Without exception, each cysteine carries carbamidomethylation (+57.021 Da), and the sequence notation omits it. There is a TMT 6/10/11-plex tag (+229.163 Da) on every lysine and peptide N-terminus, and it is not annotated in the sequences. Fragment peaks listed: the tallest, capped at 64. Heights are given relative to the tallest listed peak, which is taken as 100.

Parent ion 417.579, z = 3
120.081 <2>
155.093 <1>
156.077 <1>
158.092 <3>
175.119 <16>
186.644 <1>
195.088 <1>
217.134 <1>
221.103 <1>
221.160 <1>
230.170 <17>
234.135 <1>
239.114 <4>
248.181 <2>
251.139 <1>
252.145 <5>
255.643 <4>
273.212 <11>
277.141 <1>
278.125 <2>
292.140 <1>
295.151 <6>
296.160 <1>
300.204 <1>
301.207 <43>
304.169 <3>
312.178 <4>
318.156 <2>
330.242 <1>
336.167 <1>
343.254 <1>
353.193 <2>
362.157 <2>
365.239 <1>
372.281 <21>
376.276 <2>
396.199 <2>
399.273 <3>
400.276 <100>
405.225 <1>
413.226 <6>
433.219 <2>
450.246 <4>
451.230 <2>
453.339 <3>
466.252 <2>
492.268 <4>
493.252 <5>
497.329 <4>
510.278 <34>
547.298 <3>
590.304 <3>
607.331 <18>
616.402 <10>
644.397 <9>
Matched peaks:
175.119	y1 +R
312.178	y2 +H
413.226	y3 +T
510.278	y4 +P
255.643	y4(2+)
607.331	y5 +P
304.169	y5(2+)
301.207	b1 +A
400.276	b2 +V
497.329	b3 +P
644.397	b4 +F
158.092	y1-17
295.151	y2-17
396.199	y3-17
492.268	y4-18
493.252	y4-17
590.304	y5-17
273.212	a1
372.281	a2
616.402	a4
221.103	int(TH-18)
239.114	int(TH)
296.160	int(PPT)
318.156	int(PTH-18)
336.167	int(PTH)
433.219	int(PPTH)
120.081	immonium F
230.170	tag ion
Candidate: AVPFPPTHR
Estimated confidence: firm, 99%
Alternatives: nothing close
PTMs: only the fixed ones; Formula: C56[13C]4H92N15[15N]O13; Calculated monoisotopic mass: 1249.7134 Da; Cleavages seen: 8 of 8; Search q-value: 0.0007; Organism: Rattus norvegicus; Measured neutral mass: 1249.715 Da; Stretches of unproven order: none

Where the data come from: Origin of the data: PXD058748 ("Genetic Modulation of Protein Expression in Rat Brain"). Organism: Rattus norvegicus. Experimental condition: material: whole brain. The digesting enzyme was trypsin. For these measurements the instrument was Orbitrap Fusion and fragmentation was done by HCD.